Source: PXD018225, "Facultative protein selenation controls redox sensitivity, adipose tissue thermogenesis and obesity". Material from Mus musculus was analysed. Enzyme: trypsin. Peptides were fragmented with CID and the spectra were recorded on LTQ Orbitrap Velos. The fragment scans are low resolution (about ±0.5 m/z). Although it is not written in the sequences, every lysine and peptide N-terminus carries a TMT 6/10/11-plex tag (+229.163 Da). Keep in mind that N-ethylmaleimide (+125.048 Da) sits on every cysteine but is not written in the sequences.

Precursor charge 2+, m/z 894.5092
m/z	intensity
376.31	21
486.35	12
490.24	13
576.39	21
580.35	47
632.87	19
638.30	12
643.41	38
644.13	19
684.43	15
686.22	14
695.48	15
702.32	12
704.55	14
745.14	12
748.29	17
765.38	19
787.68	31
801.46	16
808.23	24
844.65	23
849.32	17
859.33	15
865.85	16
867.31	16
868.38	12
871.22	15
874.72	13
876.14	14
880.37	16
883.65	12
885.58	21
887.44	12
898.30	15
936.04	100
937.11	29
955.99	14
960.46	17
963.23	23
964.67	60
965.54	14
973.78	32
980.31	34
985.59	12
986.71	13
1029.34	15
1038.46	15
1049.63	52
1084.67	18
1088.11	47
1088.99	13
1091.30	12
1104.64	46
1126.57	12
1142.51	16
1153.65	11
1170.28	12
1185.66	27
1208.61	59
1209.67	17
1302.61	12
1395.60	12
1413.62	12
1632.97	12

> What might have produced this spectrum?
EMLTYLLDGFK (0.99)

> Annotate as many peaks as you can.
{"y1": 376.31, "b2": 490.24, "y3": 580.35, "y4": 695.48, "b5-18": 849.32, "b5": 867.31, "parent-18^2": 885.58, "y7": 1084.67, "y8": 1185.66, "b8": 1208.61, "b8+i": 1209.67}

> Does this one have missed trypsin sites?
No.

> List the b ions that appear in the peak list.
b2, b5 and b8.